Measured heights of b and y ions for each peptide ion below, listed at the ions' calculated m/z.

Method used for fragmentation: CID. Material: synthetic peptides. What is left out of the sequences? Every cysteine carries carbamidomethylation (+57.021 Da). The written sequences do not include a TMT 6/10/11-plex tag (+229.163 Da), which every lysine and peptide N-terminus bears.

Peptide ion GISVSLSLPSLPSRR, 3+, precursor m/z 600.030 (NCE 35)
175.12; 5.0 [y1]
258.16; 8.0 [y4^2]
287.19; 3.0 [b1]
314.70; 4.0 [y5^2]
358.21; 2.0 [y6^2]
400.28; 7.0 [b2]
406.74; 73.0 [y7^2]
463.28; 14.0 [y8^2]
487.31; 11.0 [b3]
506.80; 9.0 [y9^2]
515.30; 34.0 [y4]
563.34; 8.0 [y10^2]
586.38; 34.0 [b4]
606.86; 2.0 [y11^2]
628.39; 4.0 [y5]
656.39; 23.0 [y12^2]
673.41; 30.0 [b5]
699.91; 12.0 [y13^2]
715.42; 7.0 [y6]
756.45; 4.0 [y14^2]
786.49; 16.0 [b6]
812.47; 100.0 [y7]
873.52; 43.0 [b7]
925.56; 2.0 [y8]
986.61; 18.0 [b8]
1012.59; 2.0 [y9]
1170.69; 2.0 [b10]
1283.78; 2.0 [b11]

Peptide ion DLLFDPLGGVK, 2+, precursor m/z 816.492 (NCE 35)
345.20; 12.0 [b1]
376.28; 12.0 [y1]
457.78; 1.0 [y7^2]
458.28; 9.0 [b2]
475.34; 2.0 [y2]
532.37; 3.0 [y3]
571.37; 15.0 [b3]
589.39; 9.0 [y4]
702.47; 2.0 [y5]
718.43; 13.0 [b4]
799.52; 100.0 [y6]
833.46; 88.0 [b5]
914.55; 10.0 [y7]
930.51; 1.0 [b6]
1043.60; 4.0 [b7]
1061.62; 11.0 [y8]
1100.62; 3.0 [b8]
1157.64; 3.0 [b9]
1174.70; 6.0 [y9]
1256.71; 7.0 [b10]
1287.79; 9.0 [y10]

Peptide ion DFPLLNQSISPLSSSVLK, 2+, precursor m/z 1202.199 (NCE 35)
345.20; 9.0 [b1]
376.28; 17.0 [y1]
489.36; 19.0 [y2]
492.27; 27.0 [b2]
588.43; 7.0 [y3]
589.32; 10.0 [b3]
673.91; 14.0 [y11^2]
675.46; 12.0 [y4]
702.40; 38.0 [b4]
762.49; 14.0 [y5]
815.49; 42.0 [b5]
849.52; 27.0 [y6]
851.50; 1.0 [y14^2]
929.53; 28.0 [b6]
956.57; 9.0 [y16^2]
962.61; 5.0 [y7]
1030.10; 12.0 [y17^2]
1057.59; 32.0 [b7]
1059.66; 82.0 [y8]
1144.62; 28.0 [b8]
1146.69; 100.0 [y9]
1257.70; 38.0 [b9]
1259.78; 25.0 [y10]
1344.74; 46.0 [b10]
1346.81; 48.0 [y11]
1474.87; 21.0 [y12]
1554.87; 16.0 [b12]
1588.91; 52.0 [y13]
1641.90; 7.0 [b13]
1701.99; 22.0 [y14]
1728.94; 5.0 [b14]
1815.08; 5.0 [y15]
1815.97; 5.0 [b15]
1912.13; 33.0 [y16]
1915.04; 10.0 [b16]

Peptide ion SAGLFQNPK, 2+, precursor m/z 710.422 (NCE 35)
317.20; 12.0 [b1]
376.28; 23.0 [y1]
388.24; 10.0 [b2]
431.75; 1.0 [y5^2]
445.26; 19.0 [b3]
473.33; 100.0 [y2]
488.29; 2.0 [y6^2]
552.32; 2.0 [y8^2]
558.34; 45.0 [b4]
587.37; 21.0 [y3]
705.41; 3.0 [b5]
715.43; 3.0 [y4]
833.47; 32.0 [b6]
862.50; 30.0 [y5]
947.51; 69.0 [b7]
975.58; 6.0 [y6]
1032.60; 17.0 [y7]
1044.57; 4.0 [b8]
1103.64; 10.0 [y8]

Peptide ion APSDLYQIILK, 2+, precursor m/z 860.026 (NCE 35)
301.21; 30.0 [b1]
376.28; 36.0 [y1]
398.26; 1.0 [b2]
485.29; 3.0 [b3]
489.36; 42.0 [y2]
503.83; 4.0 [y6^2]
600.32; 100.0 [b4]
602.44; 49.0 [y3]
713.40; 21.0 [b5]
715.53; 25.0 [y4]
843.59; 16.0 [y5]
876.47; 12.0 [b6]
1004.53; 26.0 [b7]
1006.65; 20.0 [y6]
1117.61; 27.0 [b8]
1119.73; 74.0 [y7]
1230.69; 25.0 [b9]
1234.76; 4.0 [y8]
1321.79; 2.0 [y9]
1343.78; 18.0 [b10]
1418.85; 64.0 [y10]

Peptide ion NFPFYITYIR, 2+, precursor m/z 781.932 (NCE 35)
288.20; 2.0 [y2]
333.20; 1.0 [y5^2]
344.21; 40.0 [b1]
451.27; 4.0 [y3]
488.27; 4.0 [y7^2]
491.28; 38.0 [b2]
536.79; 2.0 [y8^2]
552.31; 8.0 [y4]
588.33; 8.0 [b3]
610.33; 4.0 [y9^2]
665.40; 6.0 [y5]
735.40; 30.0 [b4]
828.46; 8.0 [y6]
898.47; 32.0 [b5]
975.53; 7.0 [y7]
1011.55; 19.0 [b6]
1072.58; 100.0 [y8]
1112.60; 15.0 [b7]
1219.65; 30.0 [y9]
1275.66; 6.0 [b8]
1388.75; 13.0 [b9]

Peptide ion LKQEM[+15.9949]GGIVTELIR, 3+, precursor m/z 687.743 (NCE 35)
401.29; 1.0 [y3]
479.31; 3.0 [b4^2]
666.39; 100.0 [b8^2]
730.45; 1.0 [y6]
830.97; 2.0 [b11^2]
887.51; 2.0 [b12^2]

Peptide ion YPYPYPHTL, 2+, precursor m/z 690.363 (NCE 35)
370.21; 2.0 [y3]
393.23; 12.0 [b1]
467.26; 20.0 [y4]
574.29; 45.0 [b7^2]
624.82; 61.0 [b8^2]
653.35; 22.0 [b3]
727.38; 8.0 [y6]
750.40; 1.0 [b4]
913.47; 100.0 [b5]
987.49; 8.0 [y8]
1010.52; 2.0 [b6]
1147.58; 2.0 [b7]

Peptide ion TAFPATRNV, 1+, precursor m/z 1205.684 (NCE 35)
388.23; 1.0 [y3]
402.26; 23.0 [b2]
489.28; 4.0 [y4]
549.32; 100.0 [b3]
646.38; 8.0 [b4]
657.37; 36.0 [y6]
717.41; 32.0 [b5]
804.44; 26.0 [y7]
818.46; 24.0 [b6]
875.47; 20.0 [y8]
974.56; 76.0 [b7]
1088.60; 73.0 [b8]

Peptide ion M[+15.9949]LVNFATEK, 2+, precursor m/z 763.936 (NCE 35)
376.28; 82.0 [y1]
377.21; 26.9 [b1]
490.29; 30.8 [b2]
505.32; 24.4 [y2]
519.30; 5.1 [y7^2]
575.84; 5.1 [y8^2]
589.36; 44.9 [b3]
606.37; 46.1 [y3]
677.40; 57.7 [y4]
703.40; 28.2 [b4]
824.47; 51.3 [y5]
850.47; 25.6 [b5]
921.51; 42.3 [b6]
938.51; 100.0 [y6]
1022.55; 10.3 [b7]
1037.58; 50.0 [y7]
1150.67; 51.3 [y8]
1151.60; 30.8 [b8]

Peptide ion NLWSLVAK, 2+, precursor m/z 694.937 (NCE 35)
344.21; 80.0 [b1]
376.28; 40.0 [y1]
447.31; 80.0 [y2]
457.30; 80.0 [b2]
546.38; 60.0 [y3]
643.38; 80.0 [b3]
659.47; 60.0 [y4]
730.41; 60.0 [b4]
746.50; 100.0 [y5]
843.49; 40.0 [b5]
932.58; 100.0 [y6]
942.56; 80.0 [b6]
1013.60; 40.0 [b7]
1045.66; 80.0 [y7]